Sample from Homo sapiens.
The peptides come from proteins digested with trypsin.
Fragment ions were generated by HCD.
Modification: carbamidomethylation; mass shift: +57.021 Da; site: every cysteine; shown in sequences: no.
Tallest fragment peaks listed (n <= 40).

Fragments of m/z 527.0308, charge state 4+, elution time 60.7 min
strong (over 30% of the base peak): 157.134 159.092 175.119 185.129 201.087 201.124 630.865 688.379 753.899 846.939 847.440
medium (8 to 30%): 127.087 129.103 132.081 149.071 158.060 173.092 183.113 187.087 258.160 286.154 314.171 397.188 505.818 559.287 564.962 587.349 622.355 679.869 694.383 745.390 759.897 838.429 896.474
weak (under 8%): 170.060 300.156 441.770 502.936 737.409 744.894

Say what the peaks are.
a2 = 157.134, imm(W) = 159.092, int. AE-CO = 173.092, y1 = 175.119, b2 = 185.129, int. AE = 201.087, int. VW-CO = 258.160, int. VW = 286.154, int. AEV = 300.156, b3 = 314.171, y6^2 = 441.770, y11^3 = 502.936, y7^2 = 505.818, y12^3 = 564.962, y8^2 = 587.349, y9-NH3^2 = 622.355, y9^2 = 630.865, y10-NH3^2 = 679.869, y10^2 = 688.379, y5-NH3 = 737.409, y11-H2O^2 = 744.894, y11-NH3^2 = 745.390, y11^2 = 753.899, y12-NH3^2 = 838.429, y12^2 = 846.939, y12^2 iso1 = 847.440, y13^2 = 896.474

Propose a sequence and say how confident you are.
LAEVWMDSYKKIFYRR
Est. probability: 99%
Close rivals: none close